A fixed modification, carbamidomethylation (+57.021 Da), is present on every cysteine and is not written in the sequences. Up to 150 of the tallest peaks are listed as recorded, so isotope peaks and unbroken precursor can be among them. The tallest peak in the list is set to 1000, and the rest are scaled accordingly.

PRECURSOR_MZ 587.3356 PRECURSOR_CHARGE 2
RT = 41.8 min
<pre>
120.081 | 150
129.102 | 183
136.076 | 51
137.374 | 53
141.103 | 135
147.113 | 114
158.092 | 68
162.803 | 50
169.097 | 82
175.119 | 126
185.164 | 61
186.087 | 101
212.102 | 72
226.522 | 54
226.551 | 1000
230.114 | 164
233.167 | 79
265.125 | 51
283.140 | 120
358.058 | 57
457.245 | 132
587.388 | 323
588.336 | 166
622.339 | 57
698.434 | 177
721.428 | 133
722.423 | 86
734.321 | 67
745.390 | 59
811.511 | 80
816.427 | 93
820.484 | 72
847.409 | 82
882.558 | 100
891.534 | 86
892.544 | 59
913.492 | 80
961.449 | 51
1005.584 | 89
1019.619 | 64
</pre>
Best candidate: APNAVVYAQLK (prob. 0.99)
Modifications: none
Elemental formula: C54H88N14O15
Monoisotopic mass: 1172.6554 Da
Mass error: +1.1 ppm
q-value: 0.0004
Precursor neutral mass: 1172.657 Da
Order taken from the database: A1-P2, V6-L10
Peak identities:
y1+ 147.113
y6+ 721.428
y7+ 820.484
y8+ 891.534
y9+ 1005.584
b2+ 169.097
b3+ 283.140
y1-H2O+ 129.102
b3-H2O+ 265.125
a2+ 141.103
imm. Y 136.076
y8+ 13C 892.544

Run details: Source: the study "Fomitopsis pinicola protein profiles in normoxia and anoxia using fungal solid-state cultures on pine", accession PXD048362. Taxon: Fomitopsis pinicola. The peptides result from digestion with trypsin. Instrument of acquisition: Orbitrap Exploris 480.